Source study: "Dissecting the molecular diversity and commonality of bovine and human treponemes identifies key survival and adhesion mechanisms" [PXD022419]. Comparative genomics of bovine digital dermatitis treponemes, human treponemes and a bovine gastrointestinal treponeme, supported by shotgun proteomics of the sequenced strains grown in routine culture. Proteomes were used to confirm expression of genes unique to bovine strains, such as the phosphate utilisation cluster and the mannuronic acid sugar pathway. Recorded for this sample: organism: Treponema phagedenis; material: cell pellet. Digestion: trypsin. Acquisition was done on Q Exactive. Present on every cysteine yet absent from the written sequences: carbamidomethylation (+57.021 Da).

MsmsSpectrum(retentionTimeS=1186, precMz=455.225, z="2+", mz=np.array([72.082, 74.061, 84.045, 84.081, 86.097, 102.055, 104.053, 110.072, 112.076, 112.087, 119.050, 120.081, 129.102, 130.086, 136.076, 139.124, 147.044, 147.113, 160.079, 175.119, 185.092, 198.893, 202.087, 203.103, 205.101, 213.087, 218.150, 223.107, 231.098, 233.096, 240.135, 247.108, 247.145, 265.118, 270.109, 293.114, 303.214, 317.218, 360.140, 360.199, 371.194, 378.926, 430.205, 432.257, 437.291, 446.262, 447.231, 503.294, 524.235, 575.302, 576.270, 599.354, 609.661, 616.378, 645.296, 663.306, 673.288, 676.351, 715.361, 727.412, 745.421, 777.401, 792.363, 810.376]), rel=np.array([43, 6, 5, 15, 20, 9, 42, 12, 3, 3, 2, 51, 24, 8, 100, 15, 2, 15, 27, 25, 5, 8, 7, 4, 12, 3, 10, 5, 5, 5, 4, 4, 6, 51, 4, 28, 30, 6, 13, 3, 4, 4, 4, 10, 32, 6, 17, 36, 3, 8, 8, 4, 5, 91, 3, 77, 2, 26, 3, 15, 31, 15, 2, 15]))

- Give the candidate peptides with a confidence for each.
  VFSESGQR - 99%

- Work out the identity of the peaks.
  - 72.08: immonium V
- 84.05: immonium E-H2O
- 102.06: immonium E
- 112.09: immonium R-NH3
- 120.08: immonium F
- 175.12: y(1)
- 247.15: b(2)
- 360.20: y(3)
- 430.21: y(4)-NH3
- 447.23: y(4)
- 576.27: y(5)
- 645.30: y(6)-H2O
- 663.31: y(6)
- 792.36: y(7)-H2O
- 810.38: y(7)
Probably mixed in: MTTEEVAK (2+), giving y(1) 147.11, y(2) 218.15, b(2) 233.10, y(3) 317.22, y(4) 446.26, y(5) 575.30, y(6) 676.35, y(7) 777.40